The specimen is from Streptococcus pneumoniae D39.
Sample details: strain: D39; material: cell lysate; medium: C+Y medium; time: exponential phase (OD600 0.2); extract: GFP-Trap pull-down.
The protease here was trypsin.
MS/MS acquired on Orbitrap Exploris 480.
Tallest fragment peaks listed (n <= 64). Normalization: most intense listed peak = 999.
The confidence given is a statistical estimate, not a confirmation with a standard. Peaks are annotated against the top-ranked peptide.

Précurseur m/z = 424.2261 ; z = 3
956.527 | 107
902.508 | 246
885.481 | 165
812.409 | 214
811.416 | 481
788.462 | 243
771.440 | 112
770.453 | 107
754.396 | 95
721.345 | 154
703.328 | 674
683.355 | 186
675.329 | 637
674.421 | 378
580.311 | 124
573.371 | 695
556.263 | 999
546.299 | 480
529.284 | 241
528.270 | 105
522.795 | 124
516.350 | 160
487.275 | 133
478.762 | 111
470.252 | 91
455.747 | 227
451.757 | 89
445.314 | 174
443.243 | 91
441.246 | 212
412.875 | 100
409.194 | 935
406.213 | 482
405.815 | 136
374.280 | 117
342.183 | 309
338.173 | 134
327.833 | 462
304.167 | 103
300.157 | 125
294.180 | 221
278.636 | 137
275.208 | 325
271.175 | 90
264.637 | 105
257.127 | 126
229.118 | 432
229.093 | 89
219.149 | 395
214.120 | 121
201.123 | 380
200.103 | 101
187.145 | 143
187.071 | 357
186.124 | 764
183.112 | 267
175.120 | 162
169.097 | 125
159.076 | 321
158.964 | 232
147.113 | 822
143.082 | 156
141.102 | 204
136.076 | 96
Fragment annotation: 175.120 y(1) +R, 546.299 y(5), 683.355 y(6) +H, 342.183 y(6)^2, 754.396 y(7) +A, 811.416 y(8) +G, 406.213 y(8)^2, 455.747 y(9)^2 +V, 304.167 y(9)^3, 529.284 y(10)^2 +F, 214.120 b(2) +NV, 271.175 y(2)-NH3, 186.124 a(2)
Candidate: NVFVGAHGNSIR
Match confidence: 99%
Theoretical neutral mass: 1269.6578 Da
Error: -1.1 ppm
Explained intensity: 22%
Species: Streptococcus pneumoniae
Precursor neutral mass: 1269.656 Da